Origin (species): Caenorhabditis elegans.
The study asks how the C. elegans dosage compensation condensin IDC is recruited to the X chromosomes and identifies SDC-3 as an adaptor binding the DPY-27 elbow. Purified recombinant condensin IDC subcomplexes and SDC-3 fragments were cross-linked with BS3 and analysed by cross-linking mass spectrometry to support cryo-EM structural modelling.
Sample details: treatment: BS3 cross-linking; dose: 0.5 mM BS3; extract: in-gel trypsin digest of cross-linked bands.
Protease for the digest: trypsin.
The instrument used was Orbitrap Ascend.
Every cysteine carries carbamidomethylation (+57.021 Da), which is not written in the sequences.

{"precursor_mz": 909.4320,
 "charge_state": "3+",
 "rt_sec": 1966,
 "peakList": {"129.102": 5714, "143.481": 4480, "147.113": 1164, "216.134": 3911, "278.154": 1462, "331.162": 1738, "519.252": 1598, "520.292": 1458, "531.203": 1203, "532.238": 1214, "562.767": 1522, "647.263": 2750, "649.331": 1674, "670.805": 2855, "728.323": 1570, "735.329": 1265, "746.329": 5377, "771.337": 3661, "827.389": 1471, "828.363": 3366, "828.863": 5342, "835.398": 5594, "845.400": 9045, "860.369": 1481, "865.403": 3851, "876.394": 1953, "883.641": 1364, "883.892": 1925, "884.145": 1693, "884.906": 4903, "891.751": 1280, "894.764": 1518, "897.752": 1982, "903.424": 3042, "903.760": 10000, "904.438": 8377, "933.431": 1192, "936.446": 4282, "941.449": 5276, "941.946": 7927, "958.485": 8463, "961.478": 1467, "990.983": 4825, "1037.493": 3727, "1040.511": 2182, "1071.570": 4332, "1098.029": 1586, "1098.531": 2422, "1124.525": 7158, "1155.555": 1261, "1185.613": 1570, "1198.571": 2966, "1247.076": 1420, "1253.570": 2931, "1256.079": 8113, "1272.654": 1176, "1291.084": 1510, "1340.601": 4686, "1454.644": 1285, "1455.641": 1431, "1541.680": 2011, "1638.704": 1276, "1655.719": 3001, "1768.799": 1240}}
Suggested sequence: SKDSNDVVILNSNSESTTGEENKMK
Confidence: very high, 99%
Mods: none; Formula: C109H184N32O47S; Theoretical neutral mass: 2725.2712 Da; Error: +1.1 ppm; Intensity explained: 82%; Bonds covered: 20 of 24; Source protein: Condensin complex subunit capg-1 (capg-1, G5EFJ4); Location: 380-404; Taxon: Caenorhabditis elegans; Precursor neutral mass: 2725.274 Da; Order taken from the database: S1-K2, S4-N5, G19-E20, N22-K23
Peak annotations: {"y1-H2O": 129.102, "y1": 147.113, "b2": 216.134, "y2": 278.154, "b3": 331.162, "y9²⁺": 519.252, "y4": 520.292, "b5": 532.238, "y10²⁺": 562.767, "b6": 647.263, "y5": 649.331, "y12²⁺": 670.805, "b7-H2O": 728.323, "b7": 746.329, "y14²⁺": 771.337, "b8-H2O": 827.389, "y15²⁺": 828.363, "y15²⁺ isotope": 828.863, "y7": 835.398, "b8": 845.400, "y16-NH3²⁺": 876.394, "y16²⁺": 884.906, "precursor-H2O³⁺": 903.424, "precursor-NH3³⁺": 903.760, "y8": 936.446, "y17²⁺": 941.449, "y17²⁺ isotope": 941.946, "b9": 958.485, "y18²⁺": 990.983, "y9": 1037.493, "y19²⁺": 1040.511, "b10": 1071.570, "y20²⁺": 1098.029, "y20²⁺ isotope": 1098.531, "y10": 1124.525, "b11": 1185.613, "y22²⁺": 1198.571, "y23-H2O²⁺": 1247.076, "y11": 1253.570, "y23²⁺": 1256.079, "b12": 1272.654, "y12": 1340.601, "y13": 1454.644, "y13 isotope": 1455.641, "y14": 1541.680, "y15-NH3": 1638.704, "y15": 1655.719, "y16": 1768.799}